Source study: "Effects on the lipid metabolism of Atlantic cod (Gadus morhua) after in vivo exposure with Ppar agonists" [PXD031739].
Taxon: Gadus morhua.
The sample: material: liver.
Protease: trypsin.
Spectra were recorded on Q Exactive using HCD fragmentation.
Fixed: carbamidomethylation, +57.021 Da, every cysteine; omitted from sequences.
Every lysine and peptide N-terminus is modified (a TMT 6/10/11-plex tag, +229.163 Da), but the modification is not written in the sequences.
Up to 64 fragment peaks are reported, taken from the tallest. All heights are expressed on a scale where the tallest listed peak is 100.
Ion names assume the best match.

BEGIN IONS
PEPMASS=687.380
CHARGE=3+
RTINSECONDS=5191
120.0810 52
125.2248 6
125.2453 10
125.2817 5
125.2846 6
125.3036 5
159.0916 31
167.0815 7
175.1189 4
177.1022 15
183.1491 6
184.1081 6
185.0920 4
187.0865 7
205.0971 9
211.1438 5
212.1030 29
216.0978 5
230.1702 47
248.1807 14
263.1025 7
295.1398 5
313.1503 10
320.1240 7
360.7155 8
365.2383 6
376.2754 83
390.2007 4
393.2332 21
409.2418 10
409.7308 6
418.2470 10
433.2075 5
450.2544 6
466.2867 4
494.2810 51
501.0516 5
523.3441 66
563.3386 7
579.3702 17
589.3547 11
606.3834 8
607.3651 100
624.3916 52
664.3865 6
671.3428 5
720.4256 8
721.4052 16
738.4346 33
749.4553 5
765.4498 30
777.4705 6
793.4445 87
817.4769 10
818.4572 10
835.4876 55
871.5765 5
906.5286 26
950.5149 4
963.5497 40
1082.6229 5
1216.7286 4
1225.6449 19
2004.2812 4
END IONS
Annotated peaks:
m/z 376.28: y1
m/z 523.34: y2
m/z 624.39: y3
m/z 738.43: y4
m/z 835.49: y5
m/z 418.25: y5^2+
m/z 950.51: y6
m/z 393.23: b1
m/z 494.28: b2
m/z 607.37: b3
m/z 793.44: b4
m/z 906.53: b5
m/z 963.55: b6
m/z 1225.64: b8
m/z 606.38: y3-H2O
m/z 720.43: y4-H2O
m/z 721.41: y4-NH3
m/z 360.72: y4-H2O^2+
m/z 817.48: y5-H2O
m/z 818.46: y5-NH3
m/z 409.24: y5-H2O^2+
m/z 409.73: y5-NH3^2+
m/z 589.35: b3-H2O
m/z 365.24: a1
m/z 466.29: a2
m/z 579.37: a3
m/z 765.45: a4
m/z 177.10: int(GF-CO)
m/z 184.11: int(PN-CO)
m/z 205.10: int(GF)
m/z 212.10: int(PN)
m/z 216.10: int(NT)
m/z 263.10: int(FD)
m/z 295.14: int(PNT-H2O)
m/z 313.15: int(PNT)
m/z 320.12: int(GFD)
m/z 433.21: int(LGFD)
m/z 120.08: immonium F
m/z 159.09: immonium W
m/z 230.17: intact tag
Hits:
  YTLWLGFDPNTFK (0.99)
Chemical formula: C95[13C]8H148N18[15N]2O24 | Intensity explained: 88% | Backbone bonds with an ion: 12 of 12 | Protein match: Iduronate 2-sulfatase (IDS, A0A8C5FUN2) | Protein's organism: Gadus morhua